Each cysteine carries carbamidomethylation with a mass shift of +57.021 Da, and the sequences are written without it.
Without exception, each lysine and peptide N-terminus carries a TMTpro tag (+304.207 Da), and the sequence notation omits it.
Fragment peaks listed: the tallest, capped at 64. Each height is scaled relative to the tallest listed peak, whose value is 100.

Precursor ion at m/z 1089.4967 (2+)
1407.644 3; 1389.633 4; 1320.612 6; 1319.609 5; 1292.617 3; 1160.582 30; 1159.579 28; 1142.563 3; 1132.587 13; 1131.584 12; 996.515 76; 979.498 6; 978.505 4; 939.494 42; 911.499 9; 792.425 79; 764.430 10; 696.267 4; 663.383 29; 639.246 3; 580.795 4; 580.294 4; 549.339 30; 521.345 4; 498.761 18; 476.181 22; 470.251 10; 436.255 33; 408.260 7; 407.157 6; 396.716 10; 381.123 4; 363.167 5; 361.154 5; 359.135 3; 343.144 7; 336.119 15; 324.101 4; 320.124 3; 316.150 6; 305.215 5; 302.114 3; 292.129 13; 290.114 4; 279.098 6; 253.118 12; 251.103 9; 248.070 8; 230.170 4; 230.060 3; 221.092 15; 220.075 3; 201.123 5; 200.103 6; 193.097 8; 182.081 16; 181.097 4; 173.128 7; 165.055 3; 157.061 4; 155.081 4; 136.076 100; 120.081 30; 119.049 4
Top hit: MINEFGYCSLDYGAAY (prob. 99%)
Modified residues: only the fixed ones; Calculated mass: 2176.9770 Da; Precursor mass error: +0.8 ppm; Share of listed intensity explained: 87%; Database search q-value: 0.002; Observed mass: 2176.979 Da; Cleavage: one end was not made by the enzyme; Order not fixed by the main ion series: S9-A14
Ion assignments:
120.08  immonium F
136.08  immonium Y
173.13  int. SL-CO
182.08  y1
193.10  int. GY-CO
200.10  int. GAA
201.12  int. SL
220.08  int. CS-CO
221.09  int. GY
230.06  int. CS-H2O
248.07  int. CS
251.10  int. DY-CO
253.12  y2
279.10  int. DY
292.13  int. YGA
305.22  cleaved tag
316.15  int. SLD
324.10  int. YC
336.12  int. DYG
343.14  int. CSL-H2O
361.15  int. CSL
363.17  y4-H2O
381.12  int. GYC
407.16  int. DYGA
408.26  a1
436.26  b1
476.18  int. CSLD
521.35  a2
549.34  b2
663.38  b3
764.43  a4
792.43  b4
911.50  a5
939.49  b5
978.51  b6-H2O
996.52  b6
1131.58  a7
1132.59  a7 M+1
1159.58  b7
1160.58  b7 M+1
1319.61  b8
1320.61  b8 M+1

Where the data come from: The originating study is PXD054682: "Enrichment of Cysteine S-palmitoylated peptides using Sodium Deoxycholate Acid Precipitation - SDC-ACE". Species in the dataset: Acyrthosiphon pisum and Mus musculus. Conditions of this sample: material: tissue membrane protein fraction (pooled TMT mix of six tissues); tmt channels: kidney, heart, brain, liver, brown adipose tissue, white adipose tissue (2 replicates each), tissue mixture; extract: SDC-ACE enriched de-palmitoylated peptides; method: TMTpro labelling, high pH RP fractionation, Orbitrap Exploris 480, HCD; fraction: high pH fraction 04. The proteins were cleaved with trypsin. Fragment ions were generated by HCD.